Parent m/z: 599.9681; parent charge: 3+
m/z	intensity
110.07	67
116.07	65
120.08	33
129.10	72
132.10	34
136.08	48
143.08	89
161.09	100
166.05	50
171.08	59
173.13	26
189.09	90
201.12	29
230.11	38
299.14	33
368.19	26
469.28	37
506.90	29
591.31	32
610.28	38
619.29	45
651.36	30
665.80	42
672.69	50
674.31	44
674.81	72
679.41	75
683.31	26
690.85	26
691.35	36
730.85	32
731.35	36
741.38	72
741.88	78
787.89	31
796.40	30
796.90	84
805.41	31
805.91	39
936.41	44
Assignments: 132.10 y1, 469.28 y4, 679.41 y6, 690.85 y12^2+, 741.38 y13^2+, 805.41 y14^2+, 189.09 b2, 796.40 y14-18^2+, 796.90 y14-17^2+, 171.08 b2-18, 299.14 b3-18, 161.09 a2, 110.07 immonium H, 691.35 y12^2+ 13C, 741.88 y13^2+ 13C, 805.91 y14^2+ 13C
Hits:
#1 STQTAEDKEEPLHSII (prob. 90%)
PTMs: none | Elemental formula: C76H124N20O30 | Monoisotopic mass: 1796.8792 Da | Mass error: +1.8 ppm | Explained intensity: 46% | Cleavages seen: 6 of 15 | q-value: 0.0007 | Protein's organism: Homo sapiens | Measured neutral mass: 1796.882 Da | Order not shown by the fragments: S1-T2, A5-E10, P11-L12, H13-I15

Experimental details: Species: Homo sapiens. Sample conditions: extract: HLA-I bound peptides (immunoprecipitation). The peptides under study were measured in the absence of a protease digestion step. MS2 spectra: HCD, acquired on Orbitrap Fusion Lumos.